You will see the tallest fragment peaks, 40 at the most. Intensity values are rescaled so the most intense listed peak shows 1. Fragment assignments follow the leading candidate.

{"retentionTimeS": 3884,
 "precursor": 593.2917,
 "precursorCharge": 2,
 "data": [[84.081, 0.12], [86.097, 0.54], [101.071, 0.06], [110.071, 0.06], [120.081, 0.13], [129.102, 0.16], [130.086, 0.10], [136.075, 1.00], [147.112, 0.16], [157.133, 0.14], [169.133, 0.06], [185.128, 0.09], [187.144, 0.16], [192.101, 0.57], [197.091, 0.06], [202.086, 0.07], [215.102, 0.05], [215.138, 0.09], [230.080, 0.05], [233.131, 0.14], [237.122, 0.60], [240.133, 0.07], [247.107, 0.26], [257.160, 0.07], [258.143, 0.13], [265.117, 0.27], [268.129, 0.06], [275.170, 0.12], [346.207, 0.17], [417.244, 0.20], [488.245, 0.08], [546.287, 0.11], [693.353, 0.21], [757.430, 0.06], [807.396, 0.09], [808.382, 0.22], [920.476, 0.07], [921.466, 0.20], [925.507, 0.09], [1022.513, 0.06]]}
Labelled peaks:
84.081: immonium K-17
86.097: immonium L/I
101.071: immonium Q
120.081: immonium F
129.102: y(1)-18
130.086: y(1)-17
136.075: immonium Y
147.112: y(1)
187.144: int(TL-28)
215.138: int(TL)
237.122: a(2)
247.107: b(2)-18
257.160: y(2)-18
258.143: y(2)-17
265.117: b(2)
275.170: y(2)
346.207: y(3)
417.244: y(4)
546.287: y(5)
693.353: y(6)
808.382: y(7)
921.466: y(8)
1022.513: y(9)
Top hit: YTLN(deam)FEAAQK
Match probability: 0.98
Chemical formula: C54H80N12O18
Precursor error: -2.1 ppm
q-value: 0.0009
Source protein: Versican core protein (VCAN, P13611)
Protein positions: 161-170
Protein's organism: Homo sapiens
Observed mass: 1184.569 Da

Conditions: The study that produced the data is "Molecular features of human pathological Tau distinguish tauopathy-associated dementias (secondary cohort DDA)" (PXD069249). The sample under study is from Homo sapiens. Sample details: material: brain tissue, Brodmann area 39; extract: sarkosyl-insoluble fraction; clinical group: progressive supranuclear palsy. Proteolysis was carried out with trypsin. Run on Q Exactive HF, fragmented with HCD.